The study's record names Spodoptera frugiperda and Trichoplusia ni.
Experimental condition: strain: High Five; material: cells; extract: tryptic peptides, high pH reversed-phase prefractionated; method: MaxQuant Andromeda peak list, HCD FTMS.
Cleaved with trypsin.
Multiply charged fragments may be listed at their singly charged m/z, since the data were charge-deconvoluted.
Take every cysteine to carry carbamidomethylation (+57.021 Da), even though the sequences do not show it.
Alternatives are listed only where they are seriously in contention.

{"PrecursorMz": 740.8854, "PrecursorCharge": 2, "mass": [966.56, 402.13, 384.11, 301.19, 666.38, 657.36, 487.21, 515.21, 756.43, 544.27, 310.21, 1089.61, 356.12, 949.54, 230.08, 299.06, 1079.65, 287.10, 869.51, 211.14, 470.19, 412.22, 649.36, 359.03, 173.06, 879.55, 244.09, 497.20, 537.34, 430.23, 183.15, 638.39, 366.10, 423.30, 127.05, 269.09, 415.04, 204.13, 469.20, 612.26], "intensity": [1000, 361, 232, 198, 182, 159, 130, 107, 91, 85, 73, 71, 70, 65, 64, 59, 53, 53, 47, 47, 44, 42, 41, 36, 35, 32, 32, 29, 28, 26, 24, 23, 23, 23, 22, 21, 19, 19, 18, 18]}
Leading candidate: N[Deamidated]GGGDIPLVLNEPGK, 0.99
Mods: deamidation on N1 | Molecular formula: C64H105N17O23 | Theoretical neutral mass: 1479.7569 Da | Precursor error: -0.5 ppm | Neutral mass: 1479.756 Da
Fragment matches: 966.56: y9 | 402.13: b5 | 384.11: b5-H2O | 301.19: y3 | 666.38: int. PLVLNE | 657.36: y6 | 487.21: a6 | 515.21: b6 | 756.43: y7 | 544.27: y5 | 310.21: int. PLV | 949.54: y9-NH3 | 230.08: b3 | 1079.65: y10 | 287.10: b4 | 869.51: y8 | 211.14: int. IP | 412.22: y4-H2O | 173.06: b2 | 244.09: int. NE | 497.20: b6-H2O | 537.34: int. PLVLN | 430.23: y4 | 183.15: int. IP-CO | 423.30: int. IPLV | 269.09: b4-H2O | 204.13: y2 | 612.26: b7